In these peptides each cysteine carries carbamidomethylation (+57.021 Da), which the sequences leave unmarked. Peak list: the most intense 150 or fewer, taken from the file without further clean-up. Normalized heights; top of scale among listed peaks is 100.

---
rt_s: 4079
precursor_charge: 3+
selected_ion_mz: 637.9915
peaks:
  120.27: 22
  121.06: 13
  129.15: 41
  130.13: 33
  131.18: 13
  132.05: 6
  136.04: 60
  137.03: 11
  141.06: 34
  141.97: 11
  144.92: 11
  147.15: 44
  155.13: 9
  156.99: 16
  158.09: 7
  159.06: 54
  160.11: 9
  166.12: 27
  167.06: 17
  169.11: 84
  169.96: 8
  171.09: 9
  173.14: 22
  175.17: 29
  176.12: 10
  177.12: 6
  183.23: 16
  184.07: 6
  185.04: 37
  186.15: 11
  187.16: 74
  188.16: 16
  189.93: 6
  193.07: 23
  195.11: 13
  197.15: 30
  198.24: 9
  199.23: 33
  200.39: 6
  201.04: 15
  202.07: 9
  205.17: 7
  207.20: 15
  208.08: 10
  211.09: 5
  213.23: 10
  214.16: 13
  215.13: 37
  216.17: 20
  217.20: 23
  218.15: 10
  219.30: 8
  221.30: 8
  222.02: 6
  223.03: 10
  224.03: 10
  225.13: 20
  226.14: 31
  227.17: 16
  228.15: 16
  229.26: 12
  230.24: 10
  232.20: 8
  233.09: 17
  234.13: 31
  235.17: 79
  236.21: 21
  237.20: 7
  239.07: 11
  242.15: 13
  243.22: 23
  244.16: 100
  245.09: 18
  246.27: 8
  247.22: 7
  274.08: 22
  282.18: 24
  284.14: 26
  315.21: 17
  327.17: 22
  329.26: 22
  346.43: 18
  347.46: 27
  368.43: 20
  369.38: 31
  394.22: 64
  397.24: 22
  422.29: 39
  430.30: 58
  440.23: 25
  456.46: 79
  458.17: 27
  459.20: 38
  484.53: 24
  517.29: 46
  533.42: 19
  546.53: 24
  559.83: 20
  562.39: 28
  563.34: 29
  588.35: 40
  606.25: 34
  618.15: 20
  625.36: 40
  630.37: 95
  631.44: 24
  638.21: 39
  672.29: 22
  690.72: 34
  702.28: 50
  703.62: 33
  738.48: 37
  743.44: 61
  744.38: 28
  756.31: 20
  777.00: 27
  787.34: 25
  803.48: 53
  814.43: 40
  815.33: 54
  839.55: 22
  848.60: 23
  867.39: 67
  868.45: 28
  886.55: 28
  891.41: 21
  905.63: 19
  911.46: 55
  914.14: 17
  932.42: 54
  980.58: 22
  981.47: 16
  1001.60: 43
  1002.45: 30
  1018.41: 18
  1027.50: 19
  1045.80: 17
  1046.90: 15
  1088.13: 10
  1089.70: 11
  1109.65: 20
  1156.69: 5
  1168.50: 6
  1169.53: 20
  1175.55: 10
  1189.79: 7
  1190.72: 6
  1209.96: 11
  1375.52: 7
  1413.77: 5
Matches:
  YASHEGGIADPAIISWPK, probability 99%
PTMs: none; Formula: C88H130N22O26; Theoretical neutral mass: 1910.9527 Da; Cleavages seen: 13 of 17; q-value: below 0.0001; Precursor neutral mass: 1910.953 Da
Peaks accounted for: y1 at 147.15, y2 at 244.16, y3 at 430.30, y4 at 517.29, y5 at 630.37, y6 at 743.44, y7 at 814.43, y8 at 911.46, y8^2 at 456.46, y11^2 at 606.25, y16^2 at 839.55, b2 at 235.17, b4 at 459.20, b5 at 588.35, b7 at 702.28, b8 at 815.33, b12 at 1169.53, y1-H2O at 129.15, y2-H2O at 226.14, Imm-Y at 136.04, Imm-W at 159.06, y5 iso1 at 631.44, y6 iso1 at 744.38

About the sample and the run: Organism(s): Mycolicibacterium smegmatis. Sample details: material: whole cells; medium: Middlebrook 7H9; time: mid-exponential phase (OD600 0.8); genotype: nagA deletion mutant. Peptides were produced with trypsin as the protease. Mass spectrometer used: Orbitrap Fusion. Fragment tolerance: 0.5 m/z.